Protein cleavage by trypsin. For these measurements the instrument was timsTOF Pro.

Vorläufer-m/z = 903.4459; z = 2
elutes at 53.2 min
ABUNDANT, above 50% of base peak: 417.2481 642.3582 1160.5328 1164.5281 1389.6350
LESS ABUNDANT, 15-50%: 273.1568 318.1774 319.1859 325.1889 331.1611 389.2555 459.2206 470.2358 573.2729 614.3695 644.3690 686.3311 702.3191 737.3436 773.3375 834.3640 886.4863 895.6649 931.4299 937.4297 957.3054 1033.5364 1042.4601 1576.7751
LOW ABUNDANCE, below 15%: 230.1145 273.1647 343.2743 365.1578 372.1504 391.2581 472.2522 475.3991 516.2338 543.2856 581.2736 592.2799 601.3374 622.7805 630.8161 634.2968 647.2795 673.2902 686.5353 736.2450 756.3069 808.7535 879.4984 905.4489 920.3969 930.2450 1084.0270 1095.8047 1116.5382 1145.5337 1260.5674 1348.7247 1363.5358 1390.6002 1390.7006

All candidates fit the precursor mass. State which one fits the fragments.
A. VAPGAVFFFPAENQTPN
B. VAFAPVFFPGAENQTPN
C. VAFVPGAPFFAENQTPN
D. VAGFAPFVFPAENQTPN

It's C: VAFVPGAPFFAENQTPN. Number of matched b and y ions: 11 for A, 9 for B, 15 for C and 10 for D.

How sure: firm
Fragment ions:
m/z 230.1145: y_2
m/z 318.1774: b_3
m/z 331.1611: y_3
m/z 372.1504: int. ENQ
m/z 389.2555: a_4
m/z 417.2481: b_4
m/z 459.2206: y_4
m/z 470.2358: int. PGAPF
m/z 573.2729: y_5
m/z 642.3582: b_7
m/z 702.3191: y_6
m/z 756.3069: y_7-NH3
m/z 773.3375: y_7
m/z 886.4863: b_9
m/z 920.3969: y_8
m/z 1033.5364: b_10
m/z 1164.5281: y_10
m/z 1389.6350: y_13
m/z 1576.7751: b_15